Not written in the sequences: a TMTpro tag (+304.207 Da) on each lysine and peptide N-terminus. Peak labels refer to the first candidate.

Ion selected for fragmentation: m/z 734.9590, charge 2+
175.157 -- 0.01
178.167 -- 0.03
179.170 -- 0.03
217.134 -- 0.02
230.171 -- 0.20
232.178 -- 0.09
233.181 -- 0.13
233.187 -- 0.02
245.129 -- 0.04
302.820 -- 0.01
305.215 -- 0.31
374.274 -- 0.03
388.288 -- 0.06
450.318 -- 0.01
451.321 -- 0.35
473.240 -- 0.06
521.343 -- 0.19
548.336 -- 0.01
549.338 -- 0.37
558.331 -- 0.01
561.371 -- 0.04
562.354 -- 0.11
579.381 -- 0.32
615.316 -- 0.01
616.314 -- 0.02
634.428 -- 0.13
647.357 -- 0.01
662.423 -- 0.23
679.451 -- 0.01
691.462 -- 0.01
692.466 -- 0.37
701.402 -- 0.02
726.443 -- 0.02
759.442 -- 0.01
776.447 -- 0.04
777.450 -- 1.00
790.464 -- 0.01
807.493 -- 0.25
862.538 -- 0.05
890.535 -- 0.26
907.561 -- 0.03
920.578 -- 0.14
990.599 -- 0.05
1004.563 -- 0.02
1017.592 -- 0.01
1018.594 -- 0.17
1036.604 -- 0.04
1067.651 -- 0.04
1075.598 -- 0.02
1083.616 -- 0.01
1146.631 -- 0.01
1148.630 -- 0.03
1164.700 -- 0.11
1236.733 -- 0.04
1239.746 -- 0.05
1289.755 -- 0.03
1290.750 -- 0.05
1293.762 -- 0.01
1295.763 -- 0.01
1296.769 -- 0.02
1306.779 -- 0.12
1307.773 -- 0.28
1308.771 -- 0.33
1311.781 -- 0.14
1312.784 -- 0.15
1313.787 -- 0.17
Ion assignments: 451.321 [y1] | 579.381 [y2] | 692.466 [y3] | 807.493 [y4] | 920.578 [y5] | 1067.651 [y6] | 549.338 [b2] | 662.423 [b3] | 777.450 [b4] | 890.535 [b5] | 1018.594 [b6] | 561.371 [y2-H2O] | 562.354 [y2-NH3] | 790.464 [y4-NH3] | 759.442 [b4-H2O] | 374.274 [a1] | 521.343 [a2] | 634.428 [a3] | 862.538 [a5] | 990.599 [a6] | 726.443 [prec-NH3^2] | 305.215 [whole tag]
Candidates, best first: {"PFLDIQK": "99%"}
Modifications: only the fixed ones; Monoisotopic mass: 1467.8946 Da; Mass error: +6.0 ppm; Intensity explained: 63%; Backbone bonds with an ion: 6 of 6; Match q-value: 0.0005; Order not fixed by the main ion series: none

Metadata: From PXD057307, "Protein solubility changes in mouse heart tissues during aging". Species of origin: Mus musculus. Sample details: material: heart tissue; fraction: 31. Protein digestion was performed with trypsin. The mass spectrometer used was Q Exactive HF, with HCD as the fragmentation method.